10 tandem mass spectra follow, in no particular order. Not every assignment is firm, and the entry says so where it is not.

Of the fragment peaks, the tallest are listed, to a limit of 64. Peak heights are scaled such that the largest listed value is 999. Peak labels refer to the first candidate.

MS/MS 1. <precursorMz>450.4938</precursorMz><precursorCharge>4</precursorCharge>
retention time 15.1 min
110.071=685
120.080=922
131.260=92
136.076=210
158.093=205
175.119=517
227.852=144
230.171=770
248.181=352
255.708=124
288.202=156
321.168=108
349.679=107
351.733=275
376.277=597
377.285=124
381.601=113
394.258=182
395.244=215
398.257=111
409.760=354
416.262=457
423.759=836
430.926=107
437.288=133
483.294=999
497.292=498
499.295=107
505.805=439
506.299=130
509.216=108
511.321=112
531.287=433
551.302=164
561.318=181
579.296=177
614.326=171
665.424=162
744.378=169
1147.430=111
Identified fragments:
y1 +R	175.119
y2 +L	288.202
y3 +Q	416.262
y4 +N[+0.9840]	531.287
b2++ +[+229.1629]-K[+229.1629]D	351.733
b3++ +S	395.244
b4++ +G	423.759
b5++ +F	497.292
b6++ +Q	561.318
y1-NH3	158.093
y5-CH4SO	614.326
immonium F	120.080
whole tag	230.171
Sequence: [+229.1629]-K[+229.1629]DSGFQM[+15.9949]N[+0.9840]QLR
Chance of being right: 0.90
Intensity explained: 48%

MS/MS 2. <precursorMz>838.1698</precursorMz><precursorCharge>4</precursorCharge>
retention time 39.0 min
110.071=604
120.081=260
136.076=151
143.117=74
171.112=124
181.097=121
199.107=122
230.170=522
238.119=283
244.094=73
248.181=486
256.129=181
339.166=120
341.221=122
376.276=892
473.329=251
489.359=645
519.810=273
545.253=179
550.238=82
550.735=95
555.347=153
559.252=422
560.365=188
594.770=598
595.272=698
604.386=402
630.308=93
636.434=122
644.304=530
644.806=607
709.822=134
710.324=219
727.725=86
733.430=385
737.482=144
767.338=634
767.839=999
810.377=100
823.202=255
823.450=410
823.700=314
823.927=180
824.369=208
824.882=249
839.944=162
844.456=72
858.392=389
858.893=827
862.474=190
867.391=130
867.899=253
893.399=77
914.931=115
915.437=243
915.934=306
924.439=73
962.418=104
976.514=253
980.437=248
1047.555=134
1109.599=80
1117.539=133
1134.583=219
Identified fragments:
y1 +K[+229.1629]	376.276
y2 +L	489.359
y3 +D	604.386
y4 +E	733.430
y5 +E	862.474
y6 +N	976.514
y7 +A	1047.555
y8 +S	1134.583
b7	893.399
b8 +S	980.437
b9++ +H	559.252
b10++ +A	594.770
b11++ +V	644.304
b12++ +M	709.822
b13++ +D	767.338
b15++ +IS	867.391
y5-H2O	844.456
b8-H2O	962.418
b15-H2O++	858.392
b16-H2O++	914.931
internal-AV-CO	143.117
internal-AV	171.112
internal-PT-H2O	181.097
internal-PT	199.107
internal-PTG-H2O	238.119
internal-NE	244.094
internal-PTG	256.129
immonium H	110.071
whole tag	230.170
b10++ isotope	595.272
b11++ isotope	644.806
b12++ isotope	710.324
b13++ isotope	767.839
b15-H2O++ isotope	858.893
b15++ isotope	867.899
b16-H2O++ isotope	915.437
b16-H2O++ 2nd isotope	915.934
Sequence: [+229.1629]-EESSSGSSHAVMDISLPTGISANEEDLK[+229.1629] at M+1
Chance of being right: 0.99
Intensity explained: 72%

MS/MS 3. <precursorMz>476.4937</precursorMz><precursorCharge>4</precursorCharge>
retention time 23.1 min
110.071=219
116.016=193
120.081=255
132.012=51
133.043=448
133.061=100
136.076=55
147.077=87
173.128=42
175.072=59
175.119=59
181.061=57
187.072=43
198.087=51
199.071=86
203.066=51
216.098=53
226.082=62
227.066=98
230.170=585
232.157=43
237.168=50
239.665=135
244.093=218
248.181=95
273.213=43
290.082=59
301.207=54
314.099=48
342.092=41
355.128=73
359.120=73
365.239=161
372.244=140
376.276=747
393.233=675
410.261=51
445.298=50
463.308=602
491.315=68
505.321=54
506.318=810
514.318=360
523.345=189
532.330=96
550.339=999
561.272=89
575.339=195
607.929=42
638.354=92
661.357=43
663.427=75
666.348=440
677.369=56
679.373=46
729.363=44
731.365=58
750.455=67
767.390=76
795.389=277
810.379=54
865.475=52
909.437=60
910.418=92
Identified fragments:
y1 +K[+229.1629]	376.276
y2 +S	463.308
y2++	232.157
y3 +S	550.339
y4 +I	663.427
y5 +S	750.455
y6 +D	865.475
b1 +[+229.1629]-Y	393.233
b2 +I	506.318
b3 +C[+57.0215]	666.348
b4 +E	795.389
b5 +N[+0.9840]	910.418
y2-H2O	445.298
y3-H2O	532.330
a1	365.239
a3	638.354
internal-SS-CO	147.077
internal-SS	175.072
internal-DS	203.066
internal-N[+0.9840]Q-CO	216.098
internal-N[+0.9840]Q	244.093
internal-C[+57.0215]E	290.082
internal-N[+0.9840]QD	359.120
immonium C(cam)	133.043
immonium Y	136.076
whole tag	230.170
Sequence: [+229.1629]-YIC[+57.0215]EN[+0.9840]QDSISSK[+229.1629]
Chance of being right: 0.70
Runners-up: [+229.1629]-YIC[+57.0215]ENQ[+0.9840]DSISSK[+229.1629] (prob. 0.25)

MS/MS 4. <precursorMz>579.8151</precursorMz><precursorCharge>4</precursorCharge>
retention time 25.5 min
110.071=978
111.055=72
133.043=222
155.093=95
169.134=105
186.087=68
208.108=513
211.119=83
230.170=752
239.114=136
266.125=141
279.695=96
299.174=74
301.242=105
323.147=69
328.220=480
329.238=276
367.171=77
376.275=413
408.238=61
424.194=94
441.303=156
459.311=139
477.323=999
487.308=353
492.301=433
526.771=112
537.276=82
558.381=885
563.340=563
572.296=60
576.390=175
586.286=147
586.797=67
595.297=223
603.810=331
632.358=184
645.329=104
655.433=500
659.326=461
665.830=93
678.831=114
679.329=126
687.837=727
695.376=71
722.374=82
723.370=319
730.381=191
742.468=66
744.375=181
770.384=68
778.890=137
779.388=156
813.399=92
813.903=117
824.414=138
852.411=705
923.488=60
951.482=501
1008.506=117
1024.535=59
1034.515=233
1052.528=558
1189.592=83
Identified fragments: no assignments
Sequence: no peptide assigned

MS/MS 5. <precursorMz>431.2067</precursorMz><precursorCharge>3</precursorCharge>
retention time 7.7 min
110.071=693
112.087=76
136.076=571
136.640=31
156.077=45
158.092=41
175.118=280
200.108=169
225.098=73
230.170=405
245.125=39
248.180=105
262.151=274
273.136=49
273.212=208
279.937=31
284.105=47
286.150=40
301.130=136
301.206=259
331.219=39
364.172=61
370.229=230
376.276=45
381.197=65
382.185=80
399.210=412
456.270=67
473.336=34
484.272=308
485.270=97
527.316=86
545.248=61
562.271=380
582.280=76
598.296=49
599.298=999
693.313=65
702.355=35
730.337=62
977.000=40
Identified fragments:
y1 +R	175.118
y2 +S	262.151
y3 +H	399.210
y3++	200.108
y4 +Y	562.271
y5 +M	693.313
b1 +[+229.1629]-A	301.206
b2 +S[-18.0106]	370.229
b3 +N	484.272
b4 +D	599.298
b5 +M	730.337
y1-NH3	158.092
y2-NH3	245.125
y3-H2O	381.197
y3-NH3	382.185
y4-NH3	545.248
a1	273.212
internal-HS	225.098
internal-YH-CO	273.136
internal-YH	301.130
immonium H	110.071
immonium R-NH3	112.087
immonium Y	136.076
whole tag	230.170
Sequence: [+229.1629]-AS[-18.0106]NDMYHSR
Chance of being right: 0.85
Intensity explained: 86%

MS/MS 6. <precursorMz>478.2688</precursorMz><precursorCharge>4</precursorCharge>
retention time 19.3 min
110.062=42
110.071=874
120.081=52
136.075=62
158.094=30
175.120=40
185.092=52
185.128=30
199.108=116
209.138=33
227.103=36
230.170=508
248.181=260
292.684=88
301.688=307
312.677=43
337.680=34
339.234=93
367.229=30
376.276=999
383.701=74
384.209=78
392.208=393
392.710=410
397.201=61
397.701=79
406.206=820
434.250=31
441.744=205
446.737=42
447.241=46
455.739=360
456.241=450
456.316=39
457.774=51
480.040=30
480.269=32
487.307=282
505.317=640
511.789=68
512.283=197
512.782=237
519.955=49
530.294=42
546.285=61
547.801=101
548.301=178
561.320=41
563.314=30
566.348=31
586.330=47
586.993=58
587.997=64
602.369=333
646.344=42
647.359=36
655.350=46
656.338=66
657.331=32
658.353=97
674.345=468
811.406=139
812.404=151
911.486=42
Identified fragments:
y1 +K[+229.1629]	376.276
y2 +E	505.317
y3 +P	602.369
y3++	301.688
b2 +[+229.1629]-H[+15.9949]Y	546.285
b3 +Q	674.345
b3++	337.680
b4 +H	811.406
b4++	406.206
b5++ +V	455.739
b6++ +L	512.283
b7++ +A	547.801
y2-H2O	487.307
y3-H2O++	292.684
b3-H2O	656.338
b4-H2O++	397.201
b5-H2O++	446.737
a3	646.344
internal-LA	185.128
internal-PE-CO	199.108
internal-PE	227.103
immonium H	110.071
immonium Y	136.075
whole tag	230.170
b5-H2O++ isotope	447.241
b6++ isotope	512.782
Sequence: [+229.1629]-H[+15.9949]YQHVLAVDPEK[+229.1629]
Chance of being right: 0.50
Runners-up: [+229.1629]-HYQH[+15.9949]VLAVDPEK[+229.1629] (prob. 0.05)

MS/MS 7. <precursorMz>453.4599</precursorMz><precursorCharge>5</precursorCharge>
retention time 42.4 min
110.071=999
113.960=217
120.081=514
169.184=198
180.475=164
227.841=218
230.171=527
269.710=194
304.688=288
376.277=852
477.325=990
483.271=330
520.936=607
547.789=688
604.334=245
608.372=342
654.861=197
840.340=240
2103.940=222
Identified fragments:
y1 +K[+229.1629]	376.277
y2 +T	477.325
b3 +[+229.1629]-LQH	608.372
b3++	304.688
b6++ +LEN[+0.9840]	483.271
b7++ +E	547.789
b8++ +L	604.334
b9++ +T	654.861
b11+++ +HD	520.936
immonium H	110.071
whole tag	230.171
Sequence: [+229.1629]-LQHLEN[+0.9840]ELTHDIITK[+229.1629]
Chance of being right: 0.95
Intensity explained: 76%

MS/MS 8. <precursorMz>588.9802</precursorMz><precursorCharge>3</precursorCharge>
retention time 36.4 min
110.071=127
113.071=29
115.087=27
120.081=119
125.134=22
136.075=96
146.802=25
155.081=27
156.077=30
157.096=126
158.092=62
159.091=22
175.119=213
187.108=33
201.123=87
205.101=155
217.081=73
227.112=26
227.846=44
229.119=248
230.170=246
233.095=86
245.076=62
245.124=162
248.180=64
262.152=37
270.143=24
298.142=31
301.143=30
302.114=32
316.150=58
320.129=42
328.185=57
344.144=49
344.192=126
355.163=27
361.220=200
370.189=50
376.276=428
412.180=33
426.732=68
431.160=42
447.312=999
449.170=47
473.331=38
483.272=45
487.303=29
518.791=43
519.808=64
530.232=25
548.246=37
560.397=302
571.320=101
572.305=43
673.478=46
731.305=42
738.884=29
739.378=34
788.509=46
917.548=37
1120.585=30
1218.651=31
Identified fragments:
y1 +K[+229.1629]	376.276
y2 +A	447.312
y3 +I	560.397
y4 +L	673.478
y5 +D	788.509
y6 +E	917.548
b2 +TM	233.095
b3 +S	320.129
b4 +E	449.170
b3-H2O	302.114
b4-H2O	431.160
b5-H2O	530.232
b8-H2O	731.305
a2	205.101
internal-VG	157.096
internal-SV	187.108
internal-EV-CO	201.123
internal-SE	217.081
internal-EV	229.119
internal-ED	245.076
internal-SEV-H2O	298.142
internal-SEV	316.150
internal-VED	344.144
whole tag	230.170
Sequence: TMSEVGGSVEDLIAK[+229.1629]
Chance of being right: 0.99
Intensity explained: 60%

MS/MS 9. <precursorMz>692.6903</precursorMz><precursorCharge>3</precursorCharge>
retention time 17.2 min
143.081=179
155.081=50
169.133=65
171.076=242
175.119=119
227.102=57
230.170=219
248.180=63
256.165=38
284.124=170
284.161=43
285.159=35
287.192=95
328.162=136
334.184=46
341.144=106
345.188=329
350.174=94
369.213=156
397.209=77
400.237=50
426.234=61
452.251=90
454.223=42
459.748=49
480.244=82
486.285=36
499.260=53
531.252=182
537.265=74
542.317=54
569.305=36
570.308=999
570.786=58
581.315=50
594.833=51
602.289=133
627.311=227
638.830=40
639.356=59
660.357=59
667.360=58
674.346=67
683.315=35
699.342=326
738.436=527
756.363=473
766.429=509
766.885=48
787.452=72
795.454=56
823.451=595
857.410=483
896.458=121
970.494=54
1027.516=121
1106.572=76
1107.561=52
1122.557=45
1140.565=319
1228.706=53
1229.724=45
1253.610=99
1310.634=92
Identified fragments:
y1 +R	175.119
y3 +P[+15.9949]G	345.188
y5 +GE	531.252
y6 +A	602.289
y7 +P	699.342
y7++	350.174
y8 +G	756.363
y9 +T	857.410
y10 +L	970.494
y11 +G	1027.516
y12 +P[+15.9949]	1140.565
y12++	570.786
y13 +P[+15.9949]	1253.610
y13++	627.311
y14 +G	1310.634
b1 +[+229.1629]-G	287.192
b2 +P[+15.9949]	400.237
b4 +P[+15.9949]G	570.308
b5 +P	667.360
b6 +V	766.429
b7 +G	823.451
b10 +P[+15.9949]P[+15.9949]G	1106.572
y3-NH3	328.162
y12-H2O	1122.557
a6	738.436
a7	795.454
internal-P[+15.9949]G-CO	143.081
internal-GP	155.081
internal-P[+15.9949]G	171.076
internal-P[+15.9949]P[+15.9949]	227.102
internal-P[+15.9949]P[+15.9949]G	284.124
internal-P[+15.9949]GL	284.161
internal-GP[+15.9949]P[+15.9949]G	341.144
internal-LTGP	369.213
internal-P[+15.9949]P[+15.9949]GL	397.209
internal-P[+15.9949]P[+15.9949]GPV	480.244
internal-P[+15.9949]P[+15.9949]GPVG	537.265
whole tag	230.170
Sequence: [+229.1629]-GP[+15.9949]P[+15.9949]GPVGP[+15.9949]P[+15.9949]GLTGPAGEP[+15.9949]GR
Chance of being right: 0.75

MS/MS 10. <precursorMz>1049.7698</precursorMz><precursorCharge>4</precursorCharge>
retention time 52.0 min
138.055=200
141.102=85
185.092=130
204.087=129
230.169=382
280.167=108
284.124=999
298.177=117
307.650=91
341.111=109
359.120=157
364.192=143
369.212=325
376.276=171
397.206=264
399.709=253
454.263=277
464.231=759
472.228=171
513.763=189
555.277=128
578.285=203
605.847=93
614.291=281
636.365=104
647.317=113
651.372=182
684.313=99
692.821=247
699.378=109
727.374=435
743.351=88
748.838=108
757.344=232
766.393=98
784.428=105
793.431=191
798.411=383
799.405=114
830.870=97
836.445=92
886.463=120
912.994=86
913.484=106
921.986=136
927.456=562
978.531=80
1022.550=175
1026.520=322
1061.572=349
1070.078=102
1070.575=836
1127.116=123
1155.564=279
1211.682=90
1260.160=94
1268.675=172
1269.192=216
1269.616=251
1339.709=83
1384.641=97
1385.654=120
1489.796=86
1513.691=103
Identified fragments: no assignments
Sequence: no peptide assigned

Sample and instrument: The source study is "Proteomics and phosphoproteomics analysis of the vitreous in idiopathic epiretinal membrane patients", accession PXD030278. Sample origin: Homo sapiens. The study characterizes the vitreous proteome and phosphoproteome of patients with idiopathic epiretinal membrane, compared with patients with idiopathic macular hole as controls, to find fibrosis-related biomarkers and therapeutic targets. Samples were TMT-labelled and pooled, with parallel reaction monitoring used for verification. Vitreous lysed with protease and phosphatase inhibitors, acetone-precipitated, trypsin-digested, TMT-labelled, high-pH RP fractionated into 9 fractions, IMAC phosphopeptide enrichment; nanoLC-MS/MS on Orbitrap Exploris 480 with FAIMS, DDA HCD. Sample conditions: material: vitreous humor. Peptides were generated by digestion with trypsin. The fragmentation method was HCD, and the measurements were made on Orbitrap Exploris 480.